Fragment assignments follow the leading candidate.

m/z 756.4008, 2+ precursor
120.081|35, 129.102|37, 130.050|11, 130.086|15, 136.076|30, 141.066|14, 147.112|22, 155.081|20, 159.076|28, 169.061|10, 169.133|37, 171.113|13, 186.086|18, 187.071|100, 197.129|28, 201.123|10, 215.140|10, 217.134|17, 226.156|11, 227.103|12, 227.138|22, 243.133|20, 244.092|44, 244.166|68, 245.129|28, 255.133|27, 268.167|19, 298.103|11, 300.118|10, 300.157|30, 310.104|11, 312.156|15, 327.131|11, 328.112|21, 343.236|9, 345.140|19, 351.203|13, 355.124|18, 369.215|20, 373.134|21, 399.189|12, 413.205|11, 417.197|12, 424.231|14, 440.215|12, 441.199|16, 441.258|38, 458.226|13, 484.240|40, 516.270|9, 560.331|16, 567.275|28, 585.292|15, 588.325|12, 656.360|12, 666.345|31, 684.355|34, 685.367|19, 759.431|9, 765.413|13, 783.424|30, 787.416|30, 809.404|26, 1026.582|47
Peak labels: y1 +K 147.11 | y2 +P 244.17 | y3 +V 343.24 | y7 759.43 | y10 +PGL 1026.58 | b2 +GE 187.07 | b3 +G 244.09 | b4 +E 373.13 | y1-H2O 129.10 | y1-NH3 130.09 | y2-H2O 226.16 | y2-NH3 227.14 | b2-H2O 169.06 | b4-H2O 355.12 | a2 159.08 | a4 345.14 | int(LPG) 268.17 | int(GEL) 300.16 | int(PGLT) 369.22 | int(TDTV) 417.20 | int(PGLTD) 484.24 | int(PGLTDT) 585.29
Peptide: GEGELPGLTDTVVPK - almost certain
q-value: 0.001; Neutral mass: 1510.787 Da

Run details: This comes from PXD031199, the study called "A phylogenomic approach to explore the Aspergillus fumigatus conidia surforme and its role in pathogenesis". Enzyme used for proteolysis: trypsin. Spectra from Q Exactive HF.